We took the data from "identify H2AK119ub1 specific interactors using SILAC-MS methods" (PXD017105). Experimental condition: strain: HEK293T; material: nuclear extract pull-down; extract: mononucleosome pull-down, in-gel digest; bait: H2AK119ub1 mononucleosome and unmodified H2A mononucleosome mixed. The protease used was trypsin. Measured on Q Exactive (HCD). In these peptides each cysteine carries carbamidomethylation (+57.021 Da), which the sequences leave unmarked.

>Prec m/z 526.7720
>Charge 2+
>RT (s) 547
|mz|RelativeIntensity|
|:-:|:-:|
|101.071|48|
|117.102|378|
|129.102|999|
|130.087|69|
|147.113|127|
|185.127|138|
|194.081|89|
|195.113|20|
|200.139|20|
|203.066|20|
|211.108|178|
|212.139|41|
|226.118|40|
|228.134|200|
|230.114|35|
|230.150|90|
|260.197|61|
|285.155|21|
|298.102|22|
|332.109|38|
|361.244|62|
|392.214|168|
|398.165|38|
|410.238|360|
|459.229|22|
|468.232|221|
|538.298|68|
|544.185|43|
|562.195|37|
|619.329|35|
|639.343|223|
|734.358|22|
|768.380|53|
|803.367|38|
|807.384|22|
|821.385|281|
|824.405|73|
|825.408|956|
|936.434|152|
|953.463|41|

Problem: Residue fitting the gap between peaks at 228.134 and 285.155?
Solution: It works out to 57.021, which fits glycine (G) (residue mass 57.021).

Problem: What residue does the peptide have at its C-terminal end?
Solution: Arginine (R)

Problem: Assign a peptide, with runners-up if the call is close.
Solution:
1. VQGETQPQR(+10): 0.99

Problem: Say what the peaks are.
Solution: {"y1 +R(+10)": 185.13, "y3 +PQ": 410.24, "y4 +Q": 538.30, "y5 +T": 639.34, "y6 +E": 768.38, "y7 +G": 825.41, "y8 +Q": 953.46, "b2 +VQ": 228.13, "b3 +G": 285.16, "y8-NH3": 936.43, "y8-H2O++": 468.23, "b2-NH3": 211.11, "a2": 200.14, "internal QP": 226.12, "internal TQ": 230.11, "imm Q": 101.07}

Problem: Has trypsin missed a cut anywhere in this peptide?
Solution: No site was missed.

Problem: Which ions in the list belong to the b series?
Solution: b2 and b3.

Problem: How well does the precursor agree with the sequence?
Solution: Computed m/z 526.7716, giving +0.8 ppm error.

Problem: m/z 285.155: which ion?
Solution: The identity of the m/z 285.155 peak is b3: the first 3 residues (VQG), charge 1+.